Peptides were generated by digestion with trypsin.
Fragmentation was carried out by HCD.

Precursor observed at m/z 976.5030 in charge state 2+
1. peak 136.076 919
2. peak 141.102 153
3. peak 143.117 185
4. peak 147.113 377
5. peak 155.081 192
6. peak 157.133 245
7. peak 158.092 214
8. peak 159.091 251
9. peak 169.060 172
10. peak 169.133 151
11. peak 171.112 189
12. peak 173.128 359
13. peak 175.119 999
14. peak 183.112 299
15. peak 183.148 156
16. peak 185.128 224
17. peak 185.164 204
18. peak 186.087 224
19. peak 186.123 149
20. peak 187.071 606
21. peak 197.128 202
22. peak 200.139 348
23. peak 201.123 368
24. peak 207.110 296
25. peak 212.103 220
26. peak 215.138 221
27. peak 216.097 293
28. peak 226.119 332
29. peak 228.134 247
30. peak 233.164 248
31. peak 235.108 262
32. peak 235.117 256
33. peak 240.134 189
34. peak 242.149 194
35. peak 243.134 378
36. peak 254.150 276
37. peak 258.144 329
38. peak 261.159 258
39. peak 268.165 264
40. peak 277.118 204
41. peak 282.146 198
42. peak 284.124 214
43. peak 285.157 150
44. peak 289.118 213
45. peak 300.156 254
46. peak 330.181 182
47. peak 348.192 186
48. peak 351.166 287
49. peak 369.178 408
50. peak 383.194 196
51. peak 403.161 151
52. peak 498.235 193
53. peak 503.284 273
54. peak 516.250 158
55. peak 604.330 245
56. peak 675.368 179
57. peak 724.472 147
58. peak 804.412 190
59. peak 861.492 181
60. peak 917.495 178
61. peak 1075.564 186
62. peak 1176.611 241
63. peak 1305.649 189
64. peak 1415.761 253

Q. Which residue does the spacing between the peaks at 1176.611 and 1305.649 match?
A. A gap of 129.038 fits glutamate (E), residue mass 129.043.

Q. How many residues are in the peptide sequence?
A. Residue count: 18.

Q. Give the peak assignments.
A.
y1 147.113
y4 503.284
y5 604.330
y6 675.368
y7 804.412
y8 917.495
y10 1075.564
y11 1176.611
y12 1305.649
b2 187.071
b3 300.156
y2-18 258.144
b2-18 169.060
b3-18 282.146
b4-18 369.178
b5-18 516.250
internal LSF-18 330.181
internal LSF 348.192

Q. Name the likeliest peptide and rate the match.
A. EGLSFLETSALEATNIEK
Certainty: 0.90
Alternatives: none